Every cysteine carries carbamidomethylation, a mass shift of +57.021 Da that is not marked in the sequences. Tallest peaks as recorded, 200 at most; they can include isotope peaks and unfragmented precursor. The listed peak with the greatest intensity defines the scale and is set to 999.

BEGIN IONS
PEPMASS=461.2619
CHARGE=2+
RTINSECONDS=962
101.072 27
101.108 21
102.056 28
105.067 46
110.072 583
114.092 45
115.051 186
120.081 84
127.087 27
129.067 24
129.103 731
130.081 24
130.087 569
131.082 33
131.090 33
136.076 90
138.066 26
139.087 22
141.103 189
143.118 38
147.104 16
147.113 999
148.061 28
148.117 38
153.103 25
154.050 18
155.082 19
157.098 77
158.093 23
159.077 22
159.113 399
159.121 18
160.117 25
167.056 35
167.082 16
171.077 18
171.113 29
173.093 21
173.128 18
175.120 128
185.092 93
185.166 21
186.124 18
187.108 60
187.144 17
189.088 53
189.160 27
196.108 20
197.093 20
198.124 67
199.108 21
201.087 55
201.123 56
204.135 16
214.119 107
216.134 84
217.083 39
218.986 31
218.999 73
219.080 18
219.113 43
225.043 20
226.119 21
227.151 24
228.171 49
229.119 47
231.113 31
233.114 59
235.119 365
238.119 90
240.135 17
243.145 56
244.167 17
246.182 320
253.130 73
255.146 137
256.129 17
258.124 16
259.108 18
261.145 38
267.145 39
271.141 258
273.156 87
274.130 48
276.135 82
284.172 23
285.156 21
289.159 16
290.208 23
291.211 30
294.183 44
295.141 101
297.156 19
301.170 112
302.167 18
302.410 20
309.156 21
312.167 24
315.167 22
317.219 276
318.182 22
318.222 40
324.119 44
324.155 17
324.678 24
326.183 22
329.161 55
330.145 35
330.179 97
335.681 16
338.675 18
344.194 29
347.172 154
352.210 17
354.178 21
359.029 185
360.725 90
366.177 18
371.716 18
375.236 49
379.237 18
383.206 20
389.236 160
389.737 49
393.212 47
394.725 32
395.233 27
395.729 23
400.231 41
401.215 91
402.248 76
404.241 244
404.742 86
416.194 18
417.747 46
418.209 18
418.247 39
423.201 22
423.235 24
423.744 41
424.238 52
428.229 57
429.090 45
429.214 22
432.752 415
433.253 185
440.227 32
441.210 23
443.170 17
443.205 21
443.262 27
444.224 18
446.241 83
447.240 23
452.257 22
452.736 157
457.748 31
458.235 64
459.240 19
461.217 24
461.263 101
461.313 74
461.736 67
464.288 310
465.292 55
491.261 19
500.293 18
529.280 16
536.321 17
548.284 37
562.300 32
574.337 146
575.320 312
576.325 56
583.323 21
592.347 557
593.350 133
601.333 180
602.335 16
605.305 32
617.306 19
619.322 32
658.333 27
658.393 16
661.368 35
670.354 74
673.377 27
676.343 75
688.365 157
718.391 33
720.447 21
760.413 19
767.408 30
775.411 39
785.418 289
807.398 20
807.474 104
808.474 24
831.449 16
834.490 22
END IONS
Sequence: SK(+114.04)QFAVK
How sure: 99%
Chemical formula: C41H68N12O12 | Intensity explained: 37% | Bonds covered: 6 of 6 | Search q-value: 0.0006 | Protein match: Sorting nexin-1 (SNX1, Q13596) | Position in protein: 178-184 | Organism: Homo sapiens | Observed mass: 920.509 Da | Residues the ladder does not order: none
Interpreted peaks:
immonium Q 101.072
immonium K 101.108
immonium F 120.081
y1-H2O 129.103
y1-NH3 130.087
y1-NH3 isotope 131.090
y1 147.113
y1 isotope 148.117
y2-H2O 228.171
y2 246.182
b2-H2O 312.167
y3 317.219
int. FAV 318.182
y3 isotope 318.222
b2 330.179
b5^2+ 338.675
int. QFA 347.172
y6^2+ 417.747
y6^2+ isotope 418.247
b3-H2O 440.227
b3-NH3 441.210
int. QFAV 446.241
int. QFAV isotope 447.240
p-H2O^2+ 452.257
b3 458.235
b3 isotope 459.240
p^2+ 461.263
y4 464.288
y4 isotope 465.292
y5-NH3 575.320
y5-NH3 isotope 576.325
y5 592.347
y5 isotope 593.350
b4 605.305
b5-H2O 658.333
b5 676.343
b6 775.411
y6 834.490

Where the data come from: The sample was sourced from Homo sapiens. Sample conditions: strain: U2OS; material: cells; treatment: MG132 (proteasome inhibitor); dose: 10 µM; time: 4 h; medium: DMEM with 10% fetal bovine serum; extract: diGly (K-ε-GG) antibody enrichment; fraction: pool P1. The digest was prepared with trypsin. Mass spectrometer Q Exactive, fragmentation HCD.